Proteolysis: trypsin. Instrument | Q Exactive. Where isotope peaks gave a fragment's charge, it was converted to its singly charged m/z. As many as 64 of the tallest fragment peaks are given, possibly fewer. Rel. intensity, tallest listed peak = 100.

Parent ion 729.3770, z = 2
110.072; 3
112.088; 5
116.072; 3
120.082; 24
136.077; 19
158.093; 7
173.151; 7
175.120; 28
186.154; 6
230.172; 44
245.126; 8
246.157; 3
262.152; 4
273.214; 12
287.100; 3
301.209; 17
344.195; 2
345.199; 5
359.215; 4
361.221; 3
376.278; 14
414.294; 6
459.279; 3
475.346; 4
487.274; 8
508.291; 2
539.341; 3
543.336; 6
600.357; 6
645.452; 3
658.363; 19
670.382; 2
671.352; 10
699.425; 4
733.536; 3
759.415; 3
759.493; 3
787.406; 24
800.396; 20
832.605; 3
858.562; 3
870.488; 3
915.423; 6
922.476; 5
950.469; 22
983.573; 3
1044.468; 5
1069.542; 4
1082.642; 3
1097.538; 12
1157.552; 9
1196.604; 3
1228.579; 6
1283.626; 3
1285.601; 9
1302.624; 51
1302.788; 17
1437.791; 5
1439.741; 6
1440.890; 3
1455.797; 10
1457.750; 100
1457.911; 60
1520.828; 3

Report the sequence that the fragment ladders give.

For precursor m/z 729.3770 and charge 2+: neutral mass 1456.739 Da.

The y series is read from the C-terminus and starts from water plus a proton (19.018):
y1 175.120: +156.102 = R
y2 262.152: +87.032 = S
y3 361.221: +99.069 = V
y4 508.291: +147.070 = F
y5 671.352: +163.061 = Y
y6 800.396: +129.044 = E
y7 915.423: +115.027 = D
y8 1044.468: +129.045 = E
y9 1157.552: +113.084 = L/I
Intact peptide (MH+) less the final y ion: 300.19 = A with the terminal +229.16

Take a proton (1.007) as the start and read the b series from the N-terminus:
b1 301.209: +300.202 = A with the terminal +229.16
b2 414.294: +113.085 = L/I
b3 543.336: +129.042 = E
b4 658.363: +115.027 = D
b5 787.406: +129.043 = E
b6 950.469: +163.063 = Y
b7 1097.538: +147.069 = F
b8 1196.604: +99.066 = V
The whole peptide (MH+ - H2O) lies 243.13 above the last b ion, matching a gap that may be R + S (this step gives no order)

matched_peptide = [TMT6plex]-ALEDEYFVSR; calculated_mass = 1456.740 Da. The ladders do not distinguish L from I.

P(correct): 0.99
Explained peaks: imm. R-NH3 112.088, imm. F 120.082, imm. Y 136.077, y1-NH3 158.093, y1 175.120, whole tag 230.172, y2-NH3 245.126, y2 262.152, a1 273.214, b1 301.209, y3-NH3 344.195, y3 361.221, b2 414.294, y4 508.291, b3 543.336, b4 658.363, y5 671.352, a5 759.415, b5 787.406, y6 800.396, y7 915.423, a6 922.476, b6 950.469, y8 1044.468, a7 1069.542, b7 1097.538, y9 1157.552, b8 1196.604, precursor 1457.750